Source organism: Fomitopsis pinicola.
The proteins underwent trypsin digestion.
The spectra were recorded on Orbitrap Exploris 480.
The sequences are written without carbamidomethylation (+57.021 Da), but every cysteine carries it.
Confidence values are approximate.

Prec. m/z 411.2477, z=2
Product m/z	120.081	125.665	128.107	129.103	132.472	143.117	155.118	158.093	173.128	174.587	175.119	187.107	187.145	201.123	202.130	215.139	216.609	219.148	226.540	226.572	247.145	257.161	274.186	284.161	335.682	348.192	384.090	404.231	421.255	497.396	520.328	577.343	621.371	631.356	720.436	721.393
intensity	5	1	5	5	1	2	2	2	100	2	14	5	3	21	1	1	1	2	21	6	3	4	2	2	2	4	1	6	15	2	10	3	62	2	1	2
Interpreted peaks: 175.119 (y(1)), 274.186 (y(2)), 421.255 (y(3)), 520.328 (y(4)), 621.371 (y(5)), 720.436 (y(6)), 201.123 (b(2)), 158.093 (y(1)-NH3), 257.161 (y(2)-NH3), 404.231 (y(3)-NH3), 284.161 (b(3)-H2O), 173.128 (a(2)), 219.148 (int. VF-CO), 247.145 (int. VF), 348.192 (int. TVF), 120.081 (imm F)
Rank 1: TVTVFVR (prob. 99%)
Modifications: none
Calculated monoisotopic mass: 820.4807 Da
Precursor mass error: +0.2 ppm
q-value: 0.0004
Order not fixed by the main ion series: none